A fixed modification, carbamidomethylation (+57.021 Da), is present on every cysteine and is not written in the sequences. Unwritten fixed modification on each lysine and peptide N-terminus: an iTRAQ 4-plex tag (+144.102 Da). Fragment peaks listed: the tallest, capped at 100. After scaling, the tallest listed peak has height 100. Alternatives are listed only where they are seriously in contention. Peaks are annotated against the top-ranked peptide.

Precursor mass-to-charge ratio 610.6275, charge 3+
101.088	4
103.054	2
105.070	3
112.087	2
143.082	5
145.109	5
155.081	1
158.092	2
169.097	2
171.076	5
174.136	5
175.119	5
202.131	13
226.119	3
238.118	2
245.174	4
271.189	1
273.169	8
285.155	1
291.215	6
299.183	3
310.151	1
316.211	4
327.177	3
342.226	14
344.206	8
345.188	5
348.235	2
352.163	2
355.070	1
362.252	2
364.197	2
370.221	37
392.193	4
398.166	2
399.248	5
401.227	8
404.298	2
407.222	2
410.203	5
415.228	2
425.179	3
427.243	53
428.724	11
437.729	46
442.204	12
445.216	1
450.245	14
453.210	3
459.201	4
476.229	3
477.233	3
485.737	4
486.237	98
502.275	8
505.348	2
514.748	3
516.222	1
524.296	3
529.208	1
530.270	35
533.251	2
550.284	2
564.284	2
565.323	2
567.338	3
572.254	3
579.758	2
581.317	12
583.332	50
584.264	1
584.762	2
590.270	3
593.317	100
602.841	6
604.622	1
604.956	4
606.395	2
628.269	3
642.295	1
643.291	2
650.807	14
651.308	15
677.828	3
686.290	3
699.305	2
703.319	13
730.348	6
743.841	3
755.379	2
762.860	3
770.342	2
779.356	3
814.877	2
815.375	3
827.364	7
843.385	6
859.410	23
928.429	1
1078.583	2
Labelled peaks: y(1) (175.12); y(4) (476.23); y(5) (533.25); y(6) (590.27); y(7) (703.32); y(7)++ (352.16); y(9) (859.41); y(13)++ (650.81); y(15)++ (743.84); y(16)++ (779.36); y(17)++ (814.88); b(1) (202.13); b(2) (273.17); b(3) (344.21); b(4) (401.23); b(5) (530.27); b(8)++ (428.72); b(9)++ (486.24); b(10)++ (514.75); b(11)++ (564.28); b(14)++ (677.83); b(16)++ (762.86); y(1)-NH3 (158.09); y(4)-NH3 (459.20); y(5)-NH3 (516.22); y(7)-NH3 (686.29); y(13)-NH3++ (642.30); b(9)-H2O++ (477.23); a(1) (174.14); a(2) (245.17); a(3) (316.21); a(5) (502.28); parent-H2O+++ (604.62); parent-NH3+++ (604.96); P(ox)GR internal (327.18); P(ox)GGP(ox)G internal (398.17); P(ox)GRD internal (442.20); P(ox)GGP(ox)GM internal (529.21); R-NH3 immonium (112.09); whole tag (145.11); y(13)++ isotope (651.31); y(17)++ isotope (815.38)
Interpretation: GAAGEP(ox)GRDGVP(ox)GGP(ox)GMR
Confidence in the match: fair
Other contenders: n/a
Precursor neutral mass: 1828.861 Da

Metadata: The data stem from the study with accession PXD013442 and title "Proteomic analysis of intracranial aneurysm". The sample was sourced from Homo sapiens. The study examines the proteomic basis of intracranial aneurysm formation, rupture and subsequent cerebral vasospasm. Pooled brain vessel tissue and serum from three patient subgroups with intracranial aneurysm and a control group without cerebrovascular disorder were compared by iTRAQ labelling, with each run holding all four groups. Recorded for this sample: material: brain vessel tissue; groups in itraq mix: control and three intracranial aneurysm subgroups (pooled). The protease used was trypsin. Tandem mass spectra were obtained on LTQ Orbitrap by means of HCD fragmentation.